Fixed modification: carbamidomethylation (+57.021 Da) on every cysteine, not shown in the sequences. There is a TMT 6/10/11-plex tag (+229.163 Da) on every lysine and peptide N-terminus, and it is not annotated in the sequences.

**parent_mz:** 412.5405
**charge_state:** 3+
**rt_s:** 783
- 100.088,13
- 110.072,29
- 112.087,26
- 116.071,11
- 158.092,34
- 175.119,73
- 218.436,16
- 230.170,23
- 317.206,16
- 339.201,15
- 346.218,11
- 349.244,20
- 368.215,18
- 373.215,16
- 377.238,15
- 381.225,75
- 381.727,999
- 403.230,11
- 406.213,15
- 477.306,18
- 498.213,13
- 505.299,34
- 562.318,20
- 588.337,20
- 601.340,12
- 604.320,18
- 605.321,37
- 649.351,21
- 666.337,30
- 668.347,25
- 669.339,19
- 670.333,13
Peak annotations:
ion	m/z
y1	175.119
y1-NH3	158.092
imm. H	110.072
imm. R-NH3	112.087
intact tag	230.170
y3	498.213
b3	601.340
Suggested sequence: ELEHCYR
Probability correct: 90%
Alternative assignments: nothing close
Chemical formula: C50[13C]4H83N14[15N]O16S; Calculated mass: 1234.5967 Da; Share of listed intensity explained: 12%; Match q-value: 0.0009; Protein match: HECT and RLD domain containing E3 ubiquitin protein ligase family member 1 (Herc1, A0A0G2JTT6); Residues: 3582-3588; Protein's organism: Rattus norvegicus; Measured neutral mass: 1234.600 Da

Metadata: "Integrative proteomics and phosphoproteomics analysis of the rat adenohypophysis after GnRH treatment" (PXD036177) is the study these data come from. Sample organism: Rattus norvegicus. Experimental condition: material: adenohypophysis; multiplexed conditions: negative control and GnRH (gonadorelin) treated. The proteins were cleaved with trypsin. Instrument = Q Exactive HF; fragmentation = HCD.